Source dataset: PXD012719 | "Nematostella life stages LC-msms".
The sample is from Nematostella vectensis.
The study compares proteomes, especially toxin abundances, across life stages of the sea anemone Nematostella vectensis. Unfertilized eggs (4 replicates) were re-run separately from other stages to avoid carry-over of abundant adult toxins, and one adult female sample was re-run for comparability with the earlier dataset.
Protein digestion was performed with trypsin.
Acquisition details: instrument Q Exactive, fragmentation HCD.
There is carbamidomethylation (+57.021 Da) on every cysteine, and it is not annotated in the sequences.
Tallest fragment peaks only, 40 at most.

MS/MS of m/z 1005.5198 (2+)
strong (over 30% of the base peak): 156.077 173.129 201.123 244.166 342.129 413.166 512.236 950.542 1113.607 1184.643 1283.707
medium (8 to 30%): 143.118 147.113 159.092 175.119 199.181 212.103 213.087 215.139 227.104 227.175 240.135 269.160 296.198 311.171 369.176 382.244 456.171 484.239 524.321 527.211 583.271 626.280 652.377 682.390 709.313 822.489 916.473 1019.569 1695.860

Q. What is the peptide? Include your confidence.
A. SINPDEAVAYGAAVQAAILH [firm]

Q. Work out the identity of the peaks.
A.
ion	m/z
y1	156.077
y2	269.160
y3	382.244
y5	524.321
y6	652.377
y8	822.489
y10	950.542
y11	1113.607
y12	1184.643
y13	1283.707
y17	1695.860
b2	201.123
b7-H2O	709.313
a2	173.129
int IL-CO	199.181
int NP	212.103
int PD	213.087
int IL	227.175
int PDE	342.129
int PDEA	413.166
int NPDE	456.171
int PDEAV	512.236
int PDEAVA	583.271

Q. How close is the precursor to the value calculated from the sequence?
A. The error is +1.6 ppm relative to the theoretical m/z of 1005.5182.